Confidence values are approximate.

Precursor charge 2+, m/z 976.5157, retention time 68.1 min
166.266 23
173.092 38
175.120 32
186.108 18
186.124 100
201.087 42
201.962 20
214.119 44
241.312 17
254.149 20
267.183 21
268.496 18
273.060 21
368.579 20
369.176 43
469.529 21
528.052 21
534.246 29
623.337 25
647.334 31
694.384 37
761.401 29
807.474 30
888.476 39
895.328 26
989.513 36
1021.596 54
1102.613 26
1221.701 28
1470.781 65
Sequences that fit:
  AEVGDGTTTVTLLASEFLK - fairly confident
Modified residues: none | Formula: C86H142N20O31 | Theoretical neutral mass: 1951.0150 Da | Mass error: +1.0 ppm | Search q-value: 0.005
Ion assignments:
y5 623.337
y6 +A 694.384
y7 +L 807.474
y9 +TL 1021.596
y11 +TV 1221.701
b2 +AE 201.087
a2 173.092

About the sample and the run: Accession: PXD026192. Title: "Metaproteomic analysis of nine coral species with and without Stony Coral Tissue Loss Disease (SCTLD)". Sample details: organism: Pseudodiploria strigosa; material: coral nubbin (tissue with skeleton). The proteins were cleaved with trypsin. MS used: Orbitrap Fusion Lumos.